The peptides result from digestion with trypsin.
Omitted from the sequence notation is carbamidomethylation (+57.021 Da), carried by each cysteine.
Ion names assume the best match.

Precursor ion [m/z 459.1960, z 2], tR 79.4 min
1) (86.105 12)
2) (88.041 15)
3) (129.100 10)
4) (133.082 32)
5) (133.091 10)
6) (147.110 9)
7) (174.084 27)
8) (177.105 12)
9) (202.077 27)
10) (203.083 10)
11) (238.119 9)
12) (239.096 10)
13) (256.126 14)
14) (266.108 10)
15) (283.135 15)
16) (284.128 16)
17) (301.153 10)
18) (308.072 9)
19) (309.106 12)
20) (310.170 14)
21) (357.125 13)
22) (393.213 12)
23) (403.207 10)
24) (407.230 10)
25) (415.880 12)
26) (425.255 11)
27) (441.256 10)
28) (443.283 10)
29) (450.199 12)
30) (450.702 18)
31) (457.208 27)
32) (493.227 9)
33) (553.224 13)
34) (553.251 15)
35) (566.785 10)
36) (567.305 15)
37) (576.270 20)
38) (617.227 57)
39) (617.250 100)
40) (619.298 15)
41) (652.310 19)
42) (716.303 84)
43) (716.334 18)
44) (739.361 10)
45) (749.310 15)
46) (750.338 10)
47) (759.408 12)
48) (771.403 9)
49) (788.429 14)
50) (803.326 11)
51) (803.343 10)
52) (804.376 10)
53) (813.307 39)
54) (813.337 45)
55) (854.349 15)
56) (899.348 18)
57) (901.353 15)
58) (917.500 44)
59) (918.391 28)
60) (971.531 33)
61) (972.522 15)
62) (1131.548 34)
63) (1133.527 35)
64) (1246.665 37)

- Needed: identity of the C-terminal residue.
  The residue is lysine (K).

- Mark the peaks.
  y1 = 147.110 | y3 = 457.208 | y4 = 617.250 | y5 = 716.303 | y6 = 803.343 | b3 = 301.153 | y3-CH4SO = 393.213 | y5-CH4SO = 652.310 | b3-H2O = 283.135 | b3-NH3 = 284.128 | p-H2O(2+) = 450.199

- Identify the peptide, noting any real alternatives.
  NSVCM[+15.9949]YK
Certainty: secure

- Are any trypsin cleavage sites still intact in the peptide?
  None were missed.

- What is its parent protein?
  Chemotaxis regulatory protein ChePep (chePep, O25089, Helicobacter pylori), residues 75 to 81.

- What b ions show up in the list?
  b3.